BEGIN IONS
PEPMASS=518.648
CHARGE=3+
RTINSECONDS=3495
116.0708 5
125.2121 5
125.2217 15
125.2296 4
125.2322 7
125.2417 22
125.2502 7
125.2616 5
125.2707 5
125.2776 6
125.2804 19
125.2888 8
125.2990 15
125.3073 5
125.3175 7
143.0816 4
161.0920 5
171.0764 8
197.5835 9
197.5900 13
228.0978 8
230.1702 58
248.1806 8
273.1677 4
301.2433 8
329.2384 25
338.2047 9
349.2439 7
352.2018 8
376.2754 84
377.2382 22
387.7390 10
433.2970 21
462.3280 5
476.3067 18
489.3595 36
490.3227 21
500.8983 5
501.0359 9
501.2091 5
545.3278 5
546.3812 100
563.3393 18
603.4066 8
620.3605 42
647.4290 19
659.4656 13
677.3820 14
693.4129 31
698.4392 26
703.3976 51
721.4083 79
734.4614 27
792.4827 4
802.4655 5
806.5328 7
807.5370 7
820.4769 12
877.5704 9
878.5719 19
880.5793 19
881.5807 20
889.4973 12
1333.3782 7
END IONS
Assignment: (tmt)-VFSGTVSTGLK(tmt)
Match confidence: high, 99%
Molecular formula: C65[13C]8H122N14[15N]2O20; Monoisotopic mass: 1552.9230 Da; Share of listed intensity explained: 58%; Cleavages seen: 10 of 10; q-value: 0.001; Source protein: Tr-type G domain-containing protein (eef2, A0A8C5CQP6); Location: 416-426; Organism: Gadus morhua
Fragment assignments: 376.2754 [y1]; 489.3595 [y2]; 546.3812 [y3]; 647.4290 [y4]; 734.4614 [y5]; 329.2384 [b1]; 476.3067 [b2]; 563.3393 [b3]; 620.3605 [b4]; 721.4083 [b5]; 820.4769 [b6]; 545.3278 [b3-18]; 703.3976 [b5-18]; 802.4655 [b6-18]; 889.4973 [b7-18]; 301.2433 [a1]; 693.4129 [a5]; 792.4827 [a6]; 230.1702 [cleaved tag]

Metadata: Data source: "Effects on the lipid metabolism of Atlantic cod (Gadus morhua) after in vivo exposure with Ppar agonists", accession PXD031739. The material is from Gadus morhua. Sample details: material: liver. Proteolysis: trypsin. The measurements used Q Exactive as the mass spectrometer and HCD for fragmentation.